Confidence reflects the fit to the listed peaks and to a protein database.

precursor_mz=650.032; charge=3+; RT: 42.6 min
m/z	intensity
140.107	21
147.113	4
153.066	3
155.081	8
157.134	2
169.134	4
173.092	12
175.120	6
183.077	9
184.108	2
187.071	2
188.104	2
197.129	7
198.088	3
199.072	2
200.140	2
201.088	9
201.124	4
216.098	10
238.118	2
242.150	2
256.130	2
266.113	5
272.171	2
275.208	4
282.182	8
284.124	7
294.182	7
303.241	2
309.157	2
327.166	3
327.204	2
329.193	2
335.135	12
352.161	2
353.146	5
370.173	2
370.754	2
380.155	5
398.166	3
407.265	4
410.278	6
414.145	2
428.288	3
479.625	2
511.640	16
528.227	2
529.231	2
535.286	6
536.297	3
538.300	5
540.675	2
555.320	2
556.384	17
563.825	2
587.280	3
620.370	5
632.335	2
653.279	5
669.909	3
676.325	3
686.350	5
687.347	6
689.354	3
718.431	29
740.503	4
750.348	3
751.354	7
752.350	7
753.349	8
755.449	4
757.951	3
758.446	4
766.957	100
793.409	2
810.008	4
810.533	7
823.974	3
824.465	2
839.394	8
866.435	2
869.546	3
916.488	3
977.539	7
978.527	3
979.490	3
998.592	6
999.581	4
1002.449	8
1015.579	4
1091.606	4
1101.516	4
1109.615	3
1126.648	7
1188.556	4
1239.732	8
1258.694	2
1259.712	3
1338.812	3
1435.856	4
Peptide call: EATNPPVIQEEK[Propionyl]PK[Propionyl]KK
Match confidence: probable
Not ruled out: n/a
PTMs: propionylation on K12 and propionylation on K14
Chemical formula: C87H146N22O28
Theoretical neutral mass: 1947.0677 Da
Backbone bonds with an ion: 13 of 15
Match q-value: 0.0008
Observed mass: 1947.074 Da
Assigned peaks: 147.113 -> y1, 275.208 -> y2, 556.384 -> y4, 740.503 -> y5, 370.754 -> y5^2+, 869.546 -> y6, 998.592 -> y7, 1126.648 -> y8, 563.825 -> y8^2+, 1239.732 -> y9, 620.370 -> y9^2+, 1338.812 -> y10, 669.909 -> y10^2+, 1435.856 -> y11, 718.431 -> y11^2+, 766.957 -> y12^2+, 823.974 -> y13^2+, 201.088 -> b2, 1109.615 -> y8-17, 555.320 -> y8-17^2+, 757.951 -> y12-18^2+, 758.446 -> y12-17^2+, 183.077 -> b2-18, 284.124 -> b3-18, 398.166 -> b4-18, 173.092 -> a2, 169.134 -> int(PV-28), 188.104 -> int(TN-28), 197.129 -> int(PV), 198.088 -> int(TN-18), 216.098 -> int(TN), 242.150 -> int(IQ), 282.182 -> int(K[Propionyl]P), 294.182 -> int(PPV), 309.157 -> int(NPP), 407.265 -> int(PPVI), 410.278 -> int(PK[Propionyl]K)

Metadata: Sample source (organism): Homo sapiens. The sample: strain: U2OS; material: cells (histone gel bands from total extract). Cleavage enzyme: trypsin. Mass spectrometer Q Exactive HF, fragmentation HCD.